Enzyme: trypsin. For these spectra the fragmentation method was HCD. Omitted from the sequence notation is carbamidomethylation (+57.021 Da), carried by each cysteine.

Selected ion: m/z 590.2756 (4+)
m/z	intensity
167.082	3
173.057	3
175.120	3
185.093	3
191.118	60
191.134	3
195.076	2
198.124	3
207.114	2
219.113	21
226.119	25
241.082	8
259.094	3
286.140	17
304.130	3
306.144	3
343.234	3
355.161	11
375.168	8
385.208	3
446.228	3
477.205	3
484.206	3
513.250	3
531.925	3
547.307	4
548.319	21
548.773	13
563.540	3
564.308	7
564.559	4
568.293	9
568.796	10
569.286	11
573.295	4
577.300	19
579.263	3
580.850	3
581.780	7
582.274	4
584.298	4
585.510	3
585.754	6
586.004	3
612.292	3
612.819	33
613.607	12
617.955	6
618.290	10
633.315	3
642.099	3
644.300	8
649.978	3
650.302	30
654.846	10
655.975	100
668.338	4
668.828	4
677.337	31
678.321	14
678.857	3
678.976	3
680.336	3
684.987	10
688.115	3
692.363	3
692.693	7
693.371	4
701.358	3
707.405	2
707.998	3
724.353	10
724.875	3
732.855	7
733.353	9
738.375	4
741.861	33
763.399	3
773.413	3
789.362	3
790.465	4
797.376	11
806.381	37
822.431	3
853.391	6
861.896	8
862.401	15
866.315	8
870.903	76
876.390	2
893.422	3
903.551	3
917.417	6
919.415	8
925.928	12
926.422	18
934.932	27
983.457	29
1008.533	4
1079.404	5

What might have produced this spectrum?
AFSSPQEEEEAGFTGRRMNSK
Estimated probability: 0.99

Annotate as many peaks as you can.
655.975 → y17³⁺
870.903 → y15²⁺
191.118 → a2
806.381 → y14²⁺
612.819 → y11²⁺
741.861 → y13²⁺
677.337 → y12²⁺
983.457 → y17²⁺
934.932 → y16²⁺
226.119 → internal PQ
219.113 → b2
577.300 → y10²⁺
926.422 → y16-NH3²⁺
862.401 → y15-NH3²⁺
925.928 → y16-H2O²⁺
355.161 → internal PQE
797.376 → y14-H2O²⁺
568.796 → y10-H2O²⁺ M+1
684.987 → y18³⁺
618.290 → b6
568.293 → y10-H2O²⁺
733.353 → y13-NH3²⁺
375.168 → b4-H2O
241.082 → internal EE-H2O
861.896 → y15-H2O²⁺
732.855 → y13-H2O²⁺
668.338 → y12-H2O²⁺
668.828 → y12-NH3²⁺
198.124 → internal PQ-CO
773.413 → y6-H2O
185.093 → internal SP
306.144 → b3
484.206 → internal PQEE
167.082 → internal SP-H2O
259.094 → internal EE

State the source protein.
Elongin-A (ELOA, Q14241), residues 513 to 533.